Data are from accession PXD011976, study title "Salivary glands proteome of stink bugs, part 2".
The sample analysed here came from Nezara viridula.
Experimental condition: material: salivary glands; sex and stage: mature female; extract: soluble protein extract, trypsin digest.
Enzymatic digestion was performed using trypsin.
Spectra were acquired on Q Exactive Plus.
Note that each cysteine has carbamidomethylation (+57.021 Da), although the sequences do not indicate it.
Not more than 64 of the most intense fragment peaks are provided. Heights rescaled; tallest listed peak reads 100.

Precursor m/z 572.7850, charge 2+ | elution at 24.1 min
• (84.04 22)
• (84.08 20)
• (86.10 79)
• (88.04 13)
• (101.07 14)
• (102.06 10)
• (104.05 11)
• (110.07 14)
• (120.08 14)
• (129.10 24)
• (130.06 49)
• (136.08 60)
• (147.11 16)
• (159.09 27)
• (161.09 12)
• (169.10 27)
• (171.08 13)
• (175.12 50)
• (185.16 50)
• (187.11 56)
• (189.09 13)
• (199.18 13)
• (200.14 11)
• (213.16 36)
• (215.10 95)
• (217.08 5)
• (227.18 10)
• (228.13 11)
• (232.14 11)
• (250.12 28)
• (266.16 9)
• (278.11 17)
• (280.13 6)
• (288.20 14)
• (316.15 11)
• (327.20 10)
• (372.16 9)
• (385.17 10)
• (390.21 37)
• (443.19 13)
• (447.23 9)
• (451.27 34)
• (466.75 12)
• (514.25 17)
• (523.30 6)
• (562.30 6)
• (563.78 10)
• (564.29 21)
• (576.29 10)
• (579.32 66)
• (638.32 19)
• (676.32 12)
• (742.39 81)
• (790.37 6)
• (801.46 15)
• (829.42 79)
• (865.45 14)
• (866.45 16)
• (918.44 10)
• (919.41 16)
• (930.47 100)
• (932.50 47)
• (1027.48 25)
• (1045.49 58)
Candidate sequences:
  VDTSYQYLR, high
Modified residues: none
Molecular formula: C51H77N13O17
Precursor mass error: -0.5 ppm
Matched intensity: 58%
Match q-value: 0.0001
Order not shown by the fragments: none
Peak annotations: 930.47 (y7) | 215.10 (b2) | 742.39 (y5) | 86.10 (immonium L/I) | 829.42 (y6) | 579.32 (y4) | 136.08 (immonium Y) | 1045.49 (y8) | 187.11 (a2) | 175.12 (y1) | 451.27 (y3) | 1027.48 (y8-H2O) | 84.04 (immonium Q-NH3) | 514.25 (y8-H2O++) | 288.20 (y2) | 101.07 (immonium Q) | 171.08 (internal-TS-H2O) | 189.09 (internal-TS) | 88.04 (immonium D) | 161.09 (internal-TS-CO) | 316.15 (b3) | 385.17 (b4-H2O) | 563.78 (parent-H2O++) | 562.30 (y4-NH3) | 217.08 (internal-DT)